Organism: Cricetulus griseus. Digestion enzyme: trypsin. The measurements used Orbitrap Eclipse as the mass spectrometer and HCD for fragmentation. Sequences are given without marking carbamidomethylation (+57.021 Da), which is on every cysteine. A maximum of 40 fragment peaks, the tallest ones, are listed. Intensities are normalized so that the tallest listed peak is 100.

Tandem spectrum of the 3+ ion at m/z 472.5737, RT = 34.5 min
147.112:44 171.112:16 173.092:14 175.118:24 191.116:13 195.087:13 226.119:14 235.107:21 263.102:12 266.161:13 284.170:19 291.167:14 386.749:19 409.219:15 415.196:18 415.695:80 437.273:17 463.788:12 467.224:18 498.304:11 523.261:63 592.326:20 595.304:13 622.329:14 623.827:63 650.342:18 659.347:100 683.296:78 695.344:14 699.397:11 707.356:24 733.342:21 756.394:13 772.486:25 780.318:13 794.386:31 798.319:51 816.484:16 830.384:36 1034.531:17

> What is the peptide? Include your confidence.
HGTLNVSDTTVGSK [almost certain, 99%]

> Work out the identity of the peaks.
147.112 = y(1), 195.087 = b(2), 291.167 = y(3), 409.219 = b(4), 523.261 = b(5), 592.326 = y(6), 622.329 = b(6), 707.356 = y(7), 794.386 = y(8)

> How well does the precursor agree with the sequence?
Calc. m/z 472.5757, error -4.2 ppm.

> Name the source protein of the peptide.
Nucleolar protein 10 (Nol10, G3HB02), residues 630 to 643.